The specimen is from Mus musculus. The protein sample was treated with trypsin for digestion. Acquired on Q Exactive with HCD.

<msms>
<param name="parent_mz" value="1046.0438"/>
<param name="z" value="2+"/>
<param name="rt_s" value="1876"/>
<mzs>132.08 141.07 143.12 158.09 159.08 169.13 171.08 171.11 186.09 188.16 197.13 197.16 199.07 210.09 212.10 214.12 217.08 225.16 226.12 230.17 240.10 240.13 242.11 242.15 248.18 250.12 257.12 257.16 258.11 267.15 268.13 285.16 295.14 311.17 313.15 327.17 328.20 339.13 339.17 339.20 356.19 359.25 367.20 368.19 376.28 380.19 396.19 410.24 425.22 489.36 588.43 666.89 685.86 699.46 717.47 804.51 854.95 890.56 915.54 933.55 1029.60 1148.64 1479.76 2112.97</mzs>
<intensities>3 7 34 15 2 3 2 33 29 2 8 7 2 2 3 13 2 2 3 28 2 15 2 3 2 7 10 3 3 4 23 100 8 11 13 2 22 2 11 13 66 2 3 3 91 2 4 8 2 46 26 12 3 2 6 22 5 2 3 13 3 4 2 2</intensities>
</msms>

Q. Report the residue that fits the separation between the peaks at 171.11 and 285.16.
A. The peaks are 114.05 apart, matching asparagine (N) with residue mass 114.04.

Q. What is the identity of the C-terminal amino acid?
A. Lysine, K.

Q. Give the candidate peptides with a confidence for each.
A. AVNAVGTSENSQESEVIK(+229.16)
Confidence in the match: 99%

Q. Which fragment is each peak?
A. 141.07 int. GT-H2O | 143.12 a2 | 158.09 int. NA-CO | 159.08 int. GT | 171.11 b2 | 186.09 int. NA | 199.07 int. SE-H2O | 214.12 int. VN | 217.08 int. SE | 230.17 intact tag | 240.10 int. QE-H2O | 257.16 a3 | 258.11 int. QE | 267.15 b3-H2O | 268.13 b3-NH3 | 285.16 b3 | 328.20 a4 | 339.17 b4-NH3 | 356.19 b4 | 359.25 y1-NH3 | 376.28 y1 | 489.36 y2 | 588.43 y3 | 699.46 y4-H2O | 717.47 y4 | 804.51 y5 | 915.54 y6-H2O | 933.55 y6 | 1148.64 y8

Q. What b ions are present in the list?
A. b2, b3 and b4.